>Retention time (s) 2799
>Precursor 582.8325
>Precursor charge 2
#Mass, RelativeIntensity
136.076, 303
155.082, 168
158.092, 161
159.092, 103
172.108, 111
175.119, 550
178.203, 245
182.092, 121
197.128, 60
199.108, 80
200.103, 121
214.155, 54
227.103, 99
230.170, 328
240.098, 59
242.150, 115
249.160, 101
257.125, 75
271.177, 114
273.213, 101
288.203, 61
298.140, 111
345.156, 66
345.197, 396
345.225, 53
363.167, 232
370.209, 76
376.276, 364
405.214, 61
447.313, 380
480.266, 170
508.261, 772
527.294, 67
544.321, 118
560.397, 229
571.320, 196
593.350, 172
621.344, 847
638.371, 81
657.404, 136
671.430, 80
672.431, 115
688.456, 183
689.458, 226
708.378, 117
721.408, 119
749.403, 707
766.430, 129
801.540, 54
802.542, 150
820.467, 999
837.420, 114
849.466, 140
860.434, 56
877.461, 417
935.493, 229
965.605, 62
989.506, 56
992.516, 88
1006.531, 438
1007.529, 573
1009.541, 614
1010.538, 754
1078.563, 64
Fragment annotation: 175.119 is y1+ | 288.203 is y2+ | 544.321 is y4+ | 657.404 is y5+ | 820.467 is y6+ | 345.197 is b1+ | 508.261 is b2+ | 621.344 is b3+ | 749.403 is b4+ | 877.461 is b5+ | 158.092 is y1-NH3+ | 271.177 is y2-NH3+ | 527.294 is y4-NH3+ | 860.434 is b5-NH3+ | 480.266 is a2+ | 593.350 is a3+ | 721.408 is a4+ | 849.466 is a5+ | 214.155 is int IQ-CO | 242.150 is int IQ | 257.125 is int QQ | 370.209 is int IQQ | 405.214 is int YIQ | 136.076 is Imm-Y | 230.170 is cleaved tag
Peptide call: (tmt)-DYIQQLR
P(correct): 99%
Formula: C49[13C]4H86N13[15N]O15 | Monoisotopic mass: 1163.6502 Da | Error: +0.2 ppm | Share of listed intensity explained: 50% | Protein: Large ribosomal subunit protein uL22m (Mrpl22, Q8BU88) | Measured neutral mass: 1163.650 Da | Stretches of unproven order: none

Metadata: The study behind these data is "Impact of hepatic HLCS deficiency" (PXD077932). Origin (species): Mus musculus. Recorded for this sample: run type: fraction series; material: liver; genotype: Hlcs floxed; time: 24 h fasted; tmt mix: eGFP-injected control and iCre-injected Hlcs liver knockout; fraction: 13. Proteins were proteolysed with trypsin. Precursors were fragmented using HCD; instrument: Orbitrap Fusion Lumos.